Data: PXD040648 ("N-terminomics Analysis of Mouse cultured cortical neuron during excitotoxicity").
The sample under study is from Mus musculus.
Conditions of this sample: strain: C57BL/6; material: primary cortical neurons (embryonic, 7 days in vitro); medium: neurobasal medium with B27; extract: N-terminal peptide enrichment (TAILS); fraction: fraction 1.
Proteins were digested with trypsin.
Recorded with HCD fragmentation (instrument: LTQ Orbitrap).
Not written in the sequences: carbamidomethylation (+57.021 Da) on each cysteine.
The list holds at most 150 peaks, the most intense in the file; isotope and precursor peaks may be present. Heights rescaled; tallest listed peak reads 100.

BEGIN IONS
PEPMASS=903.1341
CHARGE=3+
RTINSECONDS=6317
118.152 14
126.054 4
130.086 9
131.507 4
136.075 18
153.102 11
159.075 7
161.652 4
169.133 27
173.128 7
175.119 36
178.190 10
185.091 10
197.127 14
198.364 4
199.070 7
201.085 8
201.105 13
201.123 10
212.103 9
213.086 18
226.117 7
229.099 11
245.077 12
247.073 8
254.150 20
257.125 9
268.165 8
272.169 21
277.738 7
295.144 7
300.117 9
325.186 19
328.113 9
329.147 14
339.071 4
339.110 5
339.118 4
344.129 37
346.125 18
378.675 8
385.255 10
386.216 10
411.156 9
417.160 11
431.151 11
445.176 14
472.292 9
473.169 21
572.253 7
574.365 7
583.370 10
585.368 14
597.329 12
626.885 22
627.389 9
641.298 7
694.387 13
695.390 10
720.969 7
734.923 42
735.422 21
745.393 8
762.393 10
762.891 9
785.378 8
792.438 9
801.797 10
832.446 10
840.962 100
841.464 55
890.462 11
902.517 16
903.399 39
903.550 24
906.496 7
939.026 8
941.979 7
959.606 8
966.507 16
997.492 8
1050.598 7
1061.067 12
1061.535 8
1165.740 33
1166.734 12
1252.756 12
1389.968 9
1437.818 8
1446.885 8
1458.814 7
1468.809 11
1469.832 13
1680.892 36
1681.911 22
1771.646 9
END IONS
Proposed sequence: ASLSPMDEPVPDSESPVEK[Dimethyl]VLSPLR
Certainty: good
Calculated mass: 2706.3786 Da
Precursor mass error: +0.7 ppm
Backbone bonds with an ion: 12 of 24
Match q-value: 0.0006
Neutral mass: 2706.380 Da
Order taken from the database: A1-S2, L3-M6, D7-E8, P9-V10, S13-E14, P16-V20, P23-L24
Ion assignments:
  159.075 b2
  175.119 y1
  254.150 b3-H2O
  300.117 int PDS
  344.129 int PMD
  385.255 y3
  472.292 y4
  473.169 int PMDE
  574.365 y10-H2O^2
  583.370 y10^2
  585.368 y5
  626.885 y11^2
  627.389 y11^2 M+1
  734.923 y13^2
  735.422 y13^2 M+1
  792.438 y14^2
  832.446 y15-NH3^2
  840.962 y15^2
  841.464 y15^2 M+1
  939.026 y17^2
  1061.067 y19^2
  1165.740 y10
  1166.734 y10 M+1
  1252.756 y11
  1468.809 y13
  1680.892 y15